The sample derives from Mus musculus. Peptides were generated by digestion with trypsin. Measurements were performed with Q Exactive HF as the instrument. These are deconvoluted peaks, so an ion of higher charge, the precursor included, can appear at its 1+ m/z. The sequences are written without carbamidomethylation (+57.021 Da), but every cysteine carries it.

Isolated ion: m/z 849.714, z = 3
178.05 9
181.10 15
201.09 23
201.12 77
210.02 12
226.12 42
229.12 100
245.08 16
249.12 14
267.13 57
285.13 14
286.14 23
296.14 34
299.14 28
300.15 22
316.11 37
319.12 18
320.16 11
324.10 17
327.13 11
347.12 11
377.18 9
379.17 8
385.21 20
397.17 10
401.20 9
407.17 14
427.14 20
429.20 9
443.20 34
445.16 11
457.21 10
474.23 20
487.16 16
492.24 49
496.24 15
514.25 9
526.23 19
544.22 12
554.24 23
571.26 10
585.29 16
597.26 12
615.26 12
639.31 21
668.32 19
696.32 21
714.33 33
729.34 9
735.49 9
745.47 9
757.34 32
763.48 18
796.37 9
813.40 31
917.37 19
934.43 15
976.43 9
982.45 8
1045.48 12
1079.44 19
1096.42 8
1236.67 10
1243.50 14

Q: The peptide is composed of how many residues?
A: 21 residues long.

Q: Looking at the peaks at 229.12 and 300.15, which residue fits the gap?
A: A difference of 71.03 is observed; it matches alanine (A), residue mass 71.04.

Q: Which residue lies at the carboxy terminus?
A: Phenylalanine, written F.

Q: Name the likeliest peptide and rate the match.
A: VEAEDLGVYYCWQGTHFPQTF - 99%

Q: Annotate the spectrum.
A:
229.12  b2
201.12  a2
267.13  y2
492.24  y4
316.11  int(AED)
443.20  int(GTHF)
296.14  int(GTH)
714.33  b7
813.40  b8
286.14  int(DLG)
300.15  b3
639.31  y5
696.32  b7-H2O
474.23  y4-H2O
385.21  int(DLGV)
487.16  int(YYC)
934.43  y8
249.12  y2-H2O
1045.48  y9-NH3
544.22  b5
445.16  int(EAED)
320.16  int(GVY)
429.20  b4
377.18  y3-H2O
401.20  a4

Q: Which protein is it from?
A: Anti-acid phosphatase variable light chain 11 (A2MY50), residues 83 to 103.

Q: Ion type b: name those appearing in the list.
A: b2, b3, b4, b5, b7 and b8.